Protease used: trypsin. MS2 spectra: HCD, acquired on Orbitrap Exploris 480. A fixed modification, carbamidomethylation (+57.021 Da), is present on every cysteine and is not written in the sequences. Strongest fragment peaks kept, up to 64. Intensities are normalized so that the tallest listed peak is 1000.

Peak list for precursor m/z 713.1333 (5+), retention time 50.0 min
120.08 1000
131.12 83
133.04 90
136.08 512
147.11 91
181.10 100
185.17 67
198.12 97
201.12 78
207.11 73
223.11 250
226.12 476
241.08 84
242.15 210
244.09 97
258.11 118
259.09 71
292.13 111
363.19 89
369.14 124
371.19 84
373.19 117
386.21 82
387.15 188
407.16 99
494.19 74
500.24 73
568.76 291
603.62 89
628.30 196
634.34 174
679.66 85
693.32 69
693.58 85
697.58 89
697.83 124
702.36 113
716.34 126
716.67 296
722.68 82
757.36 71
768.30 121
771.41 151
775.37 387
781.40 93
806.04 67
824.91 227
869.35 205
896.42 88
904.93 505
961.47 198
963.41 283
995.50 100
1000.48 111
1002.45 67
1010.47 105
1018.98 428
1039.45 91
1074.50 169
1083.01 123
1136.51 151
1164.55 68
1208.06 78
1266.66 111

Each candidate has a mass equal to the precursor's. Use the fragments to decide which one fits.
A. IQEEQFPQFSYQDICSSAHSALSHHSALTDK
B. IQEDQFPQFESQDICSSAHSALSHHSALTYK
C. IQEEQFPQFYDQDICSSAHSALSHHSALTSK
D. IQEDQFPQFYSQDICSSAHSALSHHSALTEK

A, IQEEQFPQFSYQDICSSAHSALSHHSALTDK. Matched b and y ions stand at 24 for A, 4 for B, 8 for C and 3 for D.

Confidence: firm, 99%
Matched peaks: 147.11 is y1; 363.19 is y3; 634.34 is y6; 771.41 is y7; 386.21 is y7²⁺; 995.50 is y9; 1266.66 is y12; 702.36 is y13²⁺; 781.40 is y15²⁺; 824.91 is y16²⁺; 904.93 is y17²⁺; 603.62 is y17³⁺; 961.47 is y18²⁺; 1018.98 is y19²⁺; 679.66 is y19³⁺; 1083.01 is y20²⁺; 1164.55 is y21²⁺; 1208.06 is y22²⁺; 242.15 is b2; 371.19 is b3; 500.24 is b4; 628.30 is b5; 775.37 is b6; 1000.48 is b8; 896.42 is y17-NH3²⁺; 1010.47 is y19-NH3²⁺; 1074.50 is y20-NH3²⁺; 757.36 is b6-H2O; 198.12 is int(PQ-CO); 201.12 is int(LS); 226.12 is int(PQ); 241.08 is int(EE-H2O); 244.09 is int(QD); 258.11 is int(QE); 259.09 is int(EE); 292.13 is int(YQ); 369.14 is int(QEE-H2O); 373.19 is int(QFP); 387.15 is int(QEE); 407.16 is int(YQD); 494.19 is int(SYQD); 120.08 is imm(F); 133.04 is imm(C(cam)); 136.08 is imm(Y)